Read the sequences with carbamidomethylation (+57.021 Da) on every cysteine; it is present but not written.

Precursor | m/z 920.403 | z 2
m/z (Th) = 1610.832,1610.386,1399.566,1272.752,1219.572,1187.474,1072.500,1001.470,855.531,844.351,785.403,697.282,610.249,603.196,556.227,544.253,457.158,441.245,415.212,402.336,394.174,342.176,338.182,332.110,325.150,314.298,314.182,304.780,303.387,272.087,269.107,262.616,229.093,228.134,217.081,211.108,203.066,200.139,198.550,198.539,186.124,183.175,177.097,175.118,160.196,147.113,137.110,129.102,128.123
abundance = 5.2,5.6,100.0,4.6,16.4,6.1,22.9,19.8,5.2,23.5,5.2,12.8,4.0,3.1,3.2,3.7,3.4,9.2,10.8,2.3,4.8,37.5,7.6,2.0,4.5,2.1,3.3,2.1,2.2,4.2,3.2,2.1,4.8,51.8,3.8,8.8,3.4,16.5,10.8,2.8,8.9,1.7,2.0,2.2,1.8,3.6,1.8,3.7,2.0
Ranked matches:
1. NLNVPDDEVFSTDCSK - 99%
Mods: only the fixed ones
Formula: C76H118N20O31S
Bonds covered: 8 of 15
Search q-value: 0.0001
Source protein: Putative multiple pdz domain protein (A0A3Q0KQL5)
Location: 898-913
Observed mass: 1838.791 Da
Residues the ladder does not order: N1-L2, P5-V9, T12-D13, C14-S15
Fragment ions:
- y_1-H2O, 129.102
- y_1, 147.113
- a_2, 200.139
- b_2-NH3, 211.108
- internal-TD, 217.081
- b_2, 228.134
- a_3, 314.182
- b_3-NH3, 325.150
- b_3, 342.176
- y_3, 394.174
- b_4, 441.245
- internal-PDDE, 457.158
- internal-PDDEV, 556.227
- y_5, 610.249
- y_6, 697.282
- y_7, 844.351
- y_12, 1399.566

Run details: The sample was obtained from Schistosoma mansoni. Experimental condition: material: esophageal fragment of adult worm; time: adult, 45 days after mouse infection. Peptides were produced with trypsin as the protease. Measured on Q Exactive HF.